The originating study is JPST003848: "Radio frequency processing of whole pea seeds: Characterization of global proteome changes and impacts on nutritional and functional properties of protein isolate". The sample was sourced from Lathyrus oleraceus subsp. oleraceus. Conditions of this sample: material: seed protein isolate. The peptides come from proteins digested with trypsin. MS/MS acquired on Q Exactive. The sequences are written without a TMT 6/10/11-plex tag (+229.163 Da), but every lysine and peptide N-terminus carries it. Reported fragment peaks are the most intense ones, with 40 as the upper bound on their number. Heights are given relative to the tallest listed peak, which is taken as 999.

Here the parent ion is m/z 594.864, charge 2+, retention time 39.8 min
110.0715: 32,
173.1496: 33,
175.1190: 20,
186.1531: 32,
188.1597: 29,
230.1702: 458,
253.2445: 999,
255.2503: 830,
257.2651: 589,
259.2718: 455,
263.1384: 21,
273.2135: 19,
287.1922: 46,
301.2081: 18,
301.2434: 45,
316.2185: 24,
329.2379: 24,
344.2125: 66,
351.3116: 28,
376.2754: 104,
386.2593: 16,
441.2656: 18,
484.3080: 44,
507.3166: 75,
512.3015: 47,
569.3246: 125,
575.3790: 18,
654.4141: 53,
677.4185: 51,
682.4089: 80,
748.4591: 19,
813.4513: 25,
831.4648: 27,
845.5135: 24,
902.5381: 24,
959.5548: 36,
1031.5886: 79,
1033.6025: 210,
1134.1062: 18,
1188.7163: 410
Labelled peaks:
mz,ion
230.17,cleaved tag
287.19,b1
316.22,a2
344.21,b2
376.28,y1
441.27,b3
484.31,a4
507.32,y2
512.30,b4
569.32,b5
654.41,a6
677.42,y4
682.41,b6
748.46,y5
813.45,b7
845.51,y6
902.54,y7
1188.72,precursor
Best match: GGPAGIMK (prob. 0.90)
Modified residues: only the fixed ones
Explained intensity: 32%
Bonds covered: 7 of 7
Source protein: Pyrophosphate--fructose 6-phosphate 1-phosphotransferase subunit beta (PFP-BETA, A0A9D4X7T7)
Protein positions: 137-144
Neutral mass: 1187.713 Da
Stretches of unproven order: none